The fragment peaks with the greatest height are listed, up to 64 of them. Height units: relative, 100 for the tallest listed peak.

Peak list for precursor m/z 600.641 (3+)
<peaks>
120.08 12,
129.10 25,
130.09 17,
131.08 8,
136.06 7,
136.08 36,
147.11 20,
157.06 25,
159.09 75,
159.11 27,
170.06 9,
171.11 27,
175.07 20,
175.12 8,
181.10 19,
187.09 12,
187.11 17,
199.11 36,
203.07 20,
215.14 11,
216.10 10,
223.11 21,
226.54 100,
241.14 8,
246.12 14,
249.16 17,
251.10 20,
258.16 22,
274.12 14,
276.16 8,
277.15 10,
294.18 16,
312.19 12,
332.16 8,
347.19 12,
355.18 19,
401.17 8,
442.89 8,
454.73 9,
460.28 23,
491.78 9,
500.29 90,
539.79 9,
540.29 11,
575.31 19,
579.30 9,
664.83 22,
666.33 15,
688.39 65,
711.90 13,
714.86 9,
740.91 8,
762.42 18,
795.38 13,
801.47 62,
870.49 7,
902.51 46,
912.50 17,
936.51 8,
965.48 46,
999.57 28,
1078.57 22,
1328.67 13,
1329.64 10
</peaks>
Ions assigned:
159.09 → imm(W)
965.48 → y_9
136.08 → imm(Y)
159.11 → a_2
129.10 → y_1-H2O
664.83 → y_12 2+
1078.57 → y_10
147.11 → y_1
355.18 → b_3-H2O
130.09 → y_1-NH3
187.11 → b_2
666.33 → y_6
1328.67 → y_12
795.38 → y_7
540.29 → y_10 2+ M+1
579.30 → y_5
454.73 → y_8 2+
539.79 → y_10 2+
Suggested sequence: VSWVSYLGLESHASHK, probability 0.99
Explained intensity: 30%; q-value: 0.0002; Precursor neutral mass: 1798.901 Da
Probably co-isolated: SDPTIIDLAEK, charge 2, m/z 601.32; its peaks: b_2 203.07, y_2 276.16, y_3 347.19, b_4 401.17, y_4 460.28, y_5 575.31, y_6 688.39, y_7 801.47, y_9 999.57

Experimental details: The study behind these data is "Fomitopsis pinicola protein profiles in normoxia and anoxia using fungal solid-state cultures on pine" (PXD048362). The biological material was derived from Fomitopsis pinicola. The proteins underwent trypsin digestion. MS used: Orbitrap Exploris 480.